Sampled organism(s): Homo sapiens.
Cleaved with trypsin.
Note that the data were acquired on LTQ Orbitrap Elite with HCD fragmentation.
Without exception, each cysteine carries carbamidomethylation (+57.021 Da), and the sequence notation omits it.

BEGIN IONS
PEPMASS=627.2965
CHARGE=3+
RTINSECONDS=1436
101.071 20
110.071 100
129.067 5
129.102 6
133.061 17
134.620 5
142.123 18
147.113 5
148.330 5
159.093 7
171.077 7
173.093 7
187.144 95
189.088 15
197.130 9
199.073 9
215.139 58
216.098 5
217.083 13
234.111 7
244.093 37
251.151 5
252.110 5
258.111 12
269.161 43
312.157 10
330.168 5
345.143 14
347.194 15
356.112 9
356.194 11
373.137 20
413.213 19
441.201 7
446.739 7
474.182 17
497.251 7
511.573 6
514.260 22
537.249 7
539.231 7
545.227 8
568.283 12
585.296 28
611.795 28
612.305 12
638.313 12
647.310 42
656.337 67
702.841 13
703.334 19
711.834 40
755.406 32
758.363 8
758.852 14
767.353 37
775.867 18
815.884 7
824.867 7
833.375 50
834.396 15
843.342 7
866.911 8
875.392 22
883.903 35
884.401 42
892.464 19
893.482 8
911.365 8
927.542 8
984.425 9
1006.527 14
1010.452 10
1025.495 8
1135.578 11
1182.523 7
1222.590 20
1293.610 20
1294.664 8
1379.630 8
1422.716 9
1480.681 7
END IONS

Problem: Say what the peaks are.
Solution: imm Q (101.071); imm H (110.071); int. AT (173.093); a2 (187.144); int. TD-CO (189.088); b2-H2O (197.130); int. TD-H2O (199.073); b2 (215.139); int. DQ-CO (216.098); int. TD (217.083); int. DQ (244.093); y2-H2O (251.151); int. NH (252.110); int. QE (258.111); y2 (269.161); b3-H2O (312.157); b3 (330.168); int. TDQ (345.143); y3 (356.194); int. DQE (373.137); y4 (413.213); b4-NH3 (441.201); y9 2+ (446.739); int. TDQE (474.182); y5 (514.260); y11 2+ (568.283); y6 (585.296); y12 2+ (611.795); y13-H2O 2+ (638.313); y13 2+ (647.310); y7 (656.337); y14-H2O 2+ (702.841); y14-NH3 2+ (703.334); y14 2+ (711.834); y8 (755.406); y15-NH3 2+ (767.353); y15 2+ (775.867); y16-NH3 2+ (824.867); y16 2+ (833.375); y17-NH3 2+ (875.392); y17 2+ (883.903); y17 2+ M+1 (884.401); y9 (892.464); y12 (1222.590); y13 (1293.610)

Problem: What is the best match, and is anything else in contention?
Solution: ITDQEASENHVAATGSHL, 99%